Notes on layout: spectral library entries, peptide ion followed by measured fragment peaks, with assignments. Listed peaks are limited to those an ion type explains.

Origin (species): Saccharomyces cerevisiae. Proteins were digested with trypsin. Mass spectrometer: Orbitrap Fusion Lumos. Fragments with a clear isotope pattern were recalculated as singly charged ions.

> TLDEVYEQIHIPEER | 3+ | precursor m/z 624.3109
187.144 / 100 "a2"
201.124 / 2 "int LD-CO"
215.139 / 17 "b2"
217.082 / 5 "int DE-CO"
223.156 / 1 "int IH-CO"
229.119 / 4 "int LD"
235.145 / 2 "int VY-CO"
245.077 / 19 "int DE"
251.151 / 3 "int IH"
258.109 / 2 "int EQ"
263.140 / 2 "int VY"
265.119 / 2 "int YE-CO"
293.114 / 5 "int YE"
304.162 / 15 "y2"
312.156 / 1 "b3-H2O"
330.167 / 10 "b3"
344.146 / 13 "int DEV"
358.162 / 2 "int LDE"
392.183 / 2 "int EVY"
421.173 / 8 "int YEQ"
459.210 / 3 "b4"
502.271 / 2 "y8-H2O 2+"
507.210 / 3 "int DEVY"
513.231 / 2 "y4-NH3"
520.241 / 2 "int VYEQ"
530.258 / 73 "y4"
534.257 / 2 "int YEQI"
558.279 / 1 "b5"
643.342 / 24 "y5"
648.817 / 1 "y10-NH3 2+"
780.401 / 59 "y6"
893.486 / 25 "y7"
1004.519 / 6 "y8-NH3"
1021.543 / 24 "y8"
1132.578 / 4 "y9-H2O"
1150.587 / 27 "y9"
1296.626 / 2 "y10-NH3"
1313.651 / 50 "y10"
1412.721 / 20 "y11"
1541.763 / 12 "y12"
1638.771 / 5 "y13-H2O"
1656.790 / 49 "y13"
1769.874 / 2 "y14"
How sure: near certain

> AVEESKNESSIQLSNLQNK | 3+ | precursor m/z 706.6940
244.129 / 8 "y2-NH3"
261.156 / 25 "y2"
300.155 / 17 "b3"
315.167 / 15 "int LSN"
371.205 / 15 "y3-H2O"
372.188 / 29 "y3-NH3"
389.214 / 16 "y3"
429.198 / 8 "b4"
463.755 / 12 "y8-H2O 2+"
502.300 / 16 "y4"
522.238 / 7 "b10-H2O 2+"
616.342 / 20 "y5"
686.346 / 10 "y6-NH3"
703.374 / 100 "y6"
816.458 / 90 "y7"
887.413 / 14 "b8"
927.492 / 47 "y8-NH3"
944.517 / 62 "y8"
965.975 / 8 "y17-NH3 2+"
974.445 / 14 "b9"
1043.463 / 56 "b10-H2O"
1061.473 / 31 "b10"
1144.633 / 8 "y10"
How sure: near certain

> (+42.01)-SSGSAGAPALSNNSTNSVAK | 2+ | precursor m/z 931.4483
216.098 / 6 "int TN"
218.150 / 7 "y2"
274.104 / 5 "b3"
282.181 / 5 "int PAL"
333.141 / 3 "a4"
343.124 / 12 "b4-H2O"
361.137 / 4 "b4"
404.250 / 4 "y4"
414.163 / 16 "b5-H2O"
432.173 / 5 "b5"
471.183 / 11 "b6-H2O"
489.194 / 26 "b6"
542.220 / 4 "b7-H2O"
560.230 / 6 "b7"
619.347 / 5 "y6"
651.837 / 15 "y13 2+"
706.377 / 9 "y7"
934.460 / 9 "y9"
1021.492 / 18 "y10"
1134.576 / 10 "y11"
1205.612 / 6 "y12"
1284.650 / 6 "y13-H2O"
1285.641 / 10 "y13-NH3"
1302.667 / 100 "y13"
1430.731 / 12 "y15"
How sure: near certain